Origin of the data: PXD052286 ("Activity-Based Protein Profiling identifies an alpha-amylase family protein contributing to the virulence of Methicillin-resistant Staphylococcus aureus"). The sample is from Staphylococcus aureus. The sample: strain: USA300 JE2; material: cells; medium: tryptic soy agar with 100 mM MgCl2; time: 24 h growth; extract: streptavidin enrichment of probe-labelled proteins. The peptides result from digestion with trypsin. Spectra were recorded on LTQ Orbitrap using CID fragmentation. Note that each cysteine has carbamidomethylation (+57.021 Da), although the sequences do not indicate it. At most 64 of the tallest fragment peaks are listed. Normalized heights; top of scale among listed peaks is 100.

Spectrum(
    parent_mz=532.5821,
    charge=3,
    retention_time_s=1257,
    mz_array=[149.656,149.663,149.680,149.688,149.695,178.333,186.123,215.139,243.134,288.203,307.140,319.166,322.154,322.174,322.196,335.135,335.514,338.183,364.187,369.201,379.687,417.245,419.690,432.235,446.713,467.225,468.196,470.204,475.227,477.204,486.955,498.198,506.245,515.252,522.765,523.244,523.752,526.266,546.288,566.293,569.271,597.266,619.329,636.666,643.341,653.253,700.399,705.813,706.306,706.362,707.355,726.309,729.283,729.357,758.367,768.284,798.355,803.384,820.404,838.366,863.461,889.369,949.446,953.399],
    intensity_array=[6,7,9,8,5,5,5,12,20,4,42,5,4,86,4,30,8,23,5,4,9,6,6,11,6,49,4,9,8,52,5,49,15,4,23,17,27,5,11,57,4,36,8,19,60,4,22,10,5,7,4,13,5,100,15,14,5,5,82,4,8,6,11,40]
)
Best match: GKPYNDYDPEELR (99%)
Modified residues: none; Theoretical neutral mass: 1594.7264 Da; Intensity explained: 29%; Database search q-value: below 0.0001; Precursor neutral mass: 1594.724 Da
Annotation: b2 (186.123), y2 (288.203), y5^2+ (322.174), y6^2+ (379.687), y3 (417.245), b7^2+ (419.690), b8-H2O^2+ (468.196), b8^2+ (477.204), y4 (546.288), y5 (643.341), internal PYNDY (653.253), y11^2+ (705.813), y6 (758.367), internal PYNDYD (768.284), b7 (838.366), b8 (953.399)